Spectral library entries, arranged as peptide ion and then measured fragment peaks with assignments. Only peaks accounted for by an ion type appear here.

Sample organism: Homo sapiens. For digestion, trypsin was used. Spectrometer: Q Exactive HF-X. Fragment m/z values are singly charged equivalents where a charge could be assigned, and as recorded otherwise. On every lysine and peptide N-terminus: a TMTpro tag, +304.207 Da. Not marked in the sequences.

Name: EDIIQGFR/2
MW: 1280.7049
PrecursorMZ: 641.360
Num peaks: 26
112.087 8 Imm-R-NH3
120.081 21 Imm-F
158.092 23 y1-NH3
175.119 51 y1
305.161 12 y2-NH3
305.214 28 intact tag
322.188 6 y2
333.155 4 QGF internal
362.182 10 y3-NH3
379.209 14 y3
434.257 8 b1
490.242 13 y4-NH3
507.270 8 y4
549.285 44 b2
603.324 5 y5-NH3
620.353 10 y5
634.374 6 a3
662.369 41 b3
733.436 100 y6
775.452 17 b4
830.459 5 y7-H2O
831.434 5 y7-NH3
848.462 25 y7
903.511 5 b5
960.531 4 b6
1281.713 58 parent
Probability: 99%

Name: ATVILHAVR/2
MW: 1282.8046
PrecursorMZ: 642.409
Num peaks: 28
110.072 100 Imm-H
158.093 9 y1-NH3
175.119 72 y1
274.188 9 y2
305.214 15 intact tag
308.172 9 HAV internal
322.187 15 LHA internal
328.198 7 y3-NH3
345.224 14 y3
348.256 9 a1
364.235 7 ILH internal
376.251 18 b1
435.272 6 ILHA internal
465.257 25 y4-NH3
477.300 15 b2
482.283 16 y4
576.368 34 b3
578.342 11 y5-NH3
595.368 12 y5
689.453 51 b4
708.454 9 y6
802.537 57 b5
807.521 9 y7
908.568 20 y8
911.601 8 a6
939.595 27 b6
1010.632 13 b7
1283.813 98 parent
Probability: 99%